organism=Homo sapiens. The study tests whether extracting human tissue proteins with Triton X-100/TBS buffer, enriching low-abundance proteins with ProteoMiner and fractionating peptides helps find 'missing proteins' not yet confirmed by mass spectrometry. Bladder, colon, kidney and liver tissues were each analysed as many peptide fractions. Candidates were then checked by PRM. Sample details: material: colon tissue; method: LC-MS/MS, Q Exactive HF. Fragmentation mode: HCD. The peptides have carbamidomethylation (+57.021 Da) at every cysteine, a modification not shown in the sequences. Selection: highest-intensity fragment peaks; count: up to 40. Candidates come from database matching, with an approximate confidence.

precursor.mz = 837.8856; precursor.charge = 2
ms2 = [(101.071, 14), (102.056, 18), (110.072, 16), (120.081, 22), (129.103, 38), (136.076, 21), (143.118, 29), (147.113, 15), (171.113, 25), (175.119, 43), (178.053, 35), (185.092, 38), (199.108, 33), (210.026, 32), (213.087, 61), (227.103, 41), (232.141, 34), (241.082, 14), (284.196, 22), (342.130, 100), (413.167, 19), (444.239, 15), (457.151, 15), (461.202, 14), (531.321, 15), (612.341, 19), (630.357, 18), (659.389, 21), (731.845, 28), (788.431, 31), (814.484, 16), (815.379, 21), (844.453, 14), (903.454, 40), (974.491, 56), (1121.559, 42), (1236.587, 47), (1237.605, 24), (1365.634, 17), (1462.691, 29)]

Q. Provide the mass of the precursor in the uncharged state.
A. Computed: 1673.757 Da. Method: (m/z − 1.00728) × 2.

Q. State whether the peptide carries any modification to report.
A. None.

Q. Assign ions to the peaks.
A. 175.12 -> y1; 232.14 -> y2; 531.32 -> y5; 659.39 -> y6; 788.43 -> y7; 903.45 -> y8; 974.49 -> y9; 1121.56 -> y10; 1236.59 -> y11; 1365.63 -> y12; 1462.69 -> y13; 731.85 -> y13(2+); 213.09 -> b2; 185.09 -> a2; 199.11 -> PE-CO internal; 227.10 -> PE internal; 342.13 -> DPE internal; 101.07 -> immonium Q; 102.06 -> immonium E; 120.08 -> immonium F

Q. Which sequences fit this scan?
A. {"PDPEDFADEQSLVGR": "99%"}

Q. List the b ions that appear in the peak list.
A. b2.

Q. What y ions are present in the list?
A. y1, y2, y5, y6, y7, y8, y9, y10, y11, y12 and y13.

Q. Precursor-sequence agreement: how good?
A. The theoretical value, m/z 837.8839, yields a relative error of +2.0 ppm.